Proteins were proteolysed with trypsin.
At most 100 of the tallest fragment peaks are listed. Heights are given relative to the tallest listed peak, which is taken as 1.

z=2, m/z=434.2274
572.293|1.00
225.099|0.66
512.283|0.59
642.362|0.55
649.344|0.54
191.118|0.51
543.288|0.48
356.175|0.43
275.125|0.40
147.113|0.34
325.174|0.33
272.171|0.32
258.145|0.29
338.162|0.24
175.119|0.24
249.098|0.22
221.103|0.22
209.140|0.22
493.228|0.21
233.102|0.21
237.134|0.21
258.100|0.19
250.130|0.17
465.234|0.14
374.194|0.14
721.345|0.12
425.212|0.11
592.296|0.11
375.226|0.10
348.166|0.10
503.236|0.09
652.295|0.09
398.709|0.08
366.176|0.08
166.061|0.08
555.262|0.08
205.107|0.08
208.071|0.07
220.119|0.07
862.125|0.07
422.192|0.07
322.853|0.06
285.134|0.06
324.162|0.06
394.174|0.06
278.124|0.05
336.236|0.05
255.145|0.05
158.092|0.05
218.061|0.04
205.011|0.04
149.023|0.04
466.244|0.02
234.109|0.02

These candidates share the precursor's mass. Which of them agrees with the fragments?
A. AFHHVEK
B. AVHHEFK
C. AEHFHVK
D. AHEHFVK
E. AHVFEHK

Best fit: A
Count of matched b and y ions: 10 for A, 3 for B, 3 for C, 3 for D and 3 for E.

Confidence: high, 99%
Explained peaks: 147.113 [y1], 375.226 [y3], 512.283 [y4], 649.344 [y5], 325.174 [y5^2], 398.709 [y6^2], 356.175 [b3], 493.228 [b4], 592.296 [b5], 721.345 [b6], 258.145 [y2-H2O], 338.162 [b3-H2O], 191.118 [a2], 465.234 [a4], 348.166 [internal HVE-H2O], 366.176 [internal HVE], 374.194 [internal HHV], 422.192 [internal FHH], 503.236 [internal HHVE]